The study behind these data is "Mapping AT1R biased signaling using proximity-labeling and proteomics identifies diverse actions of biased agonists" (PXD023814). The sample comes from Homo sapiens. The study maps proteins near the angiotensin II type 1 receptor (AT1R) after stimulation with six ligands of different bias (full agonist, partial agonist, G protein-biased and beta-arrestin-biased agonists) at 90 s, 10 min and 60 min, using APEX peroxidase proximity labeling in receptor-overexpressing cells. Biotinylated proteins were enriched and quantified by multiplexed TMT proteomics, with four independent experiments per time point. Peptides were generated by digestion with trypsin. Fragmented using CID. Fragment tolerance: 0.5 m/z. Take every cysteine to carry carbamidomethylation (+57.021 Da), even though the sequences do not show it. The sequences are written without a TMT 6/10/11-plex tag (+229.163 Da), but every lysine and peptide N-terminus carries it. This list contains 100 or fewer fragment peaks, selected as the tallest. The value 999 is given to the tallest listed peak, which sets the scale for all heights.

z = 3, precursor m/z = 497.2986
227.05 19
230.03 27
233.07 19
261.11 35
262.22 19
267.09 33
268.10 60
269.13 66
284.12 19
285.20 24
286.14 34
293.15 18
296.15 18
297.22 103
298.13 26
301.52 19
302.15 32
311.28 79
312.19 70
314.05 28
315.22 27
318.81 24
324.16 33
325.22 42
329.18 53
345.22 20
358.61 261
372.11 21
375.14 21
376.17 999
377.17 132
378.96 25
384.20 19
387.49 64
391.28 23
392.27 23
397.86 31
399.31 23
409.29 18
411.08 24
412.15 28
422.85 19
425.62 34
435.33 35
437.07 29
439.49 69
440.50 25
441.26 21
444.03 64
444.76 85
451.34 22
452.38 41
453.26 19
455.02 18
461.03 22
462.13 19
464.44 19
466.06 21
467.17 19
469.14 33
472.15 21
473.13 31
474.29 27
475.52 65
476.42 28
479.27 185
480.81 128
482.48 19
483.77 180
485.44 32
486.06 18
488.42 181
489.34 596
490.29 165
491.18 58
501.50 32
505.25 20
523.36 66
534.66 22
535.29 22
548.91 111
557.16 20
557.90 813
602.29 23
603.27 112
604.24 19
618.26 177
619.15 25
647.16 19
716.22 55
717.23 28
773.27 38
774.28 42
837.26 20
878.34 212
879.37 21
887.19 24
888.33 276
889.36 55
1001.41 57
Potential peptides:
1) NQMLGDLIK, 99%
Chemical formula: C60[13C]8H118N14[15N]2O18S
Mass error: -0.0 ppm
Matched intensity: 51%
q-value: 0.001
Observed mass: 1488.874 Da
Order not shown by the fragments: N1-M3
Assigned peaks:
- 358.61: b(4)++
- 376.17: y(1)+
- 377.17: y(1)+ 13C
- 444.76: b(6)++ or y(6)++
- 489.34: y(2)+
- 490.29: y(2)+ 13C
- 548.91: b(8)-H2O++
- 557.90: b(8)++
- 602.29: y(3)+
- 603.27: b(3)+
- 604.24: b(3)+ 13C
- 773.27: b(5)+
- 888.33: b(6)+
- 889.36: b(6)+ 13C
- 1001.41: b(7)+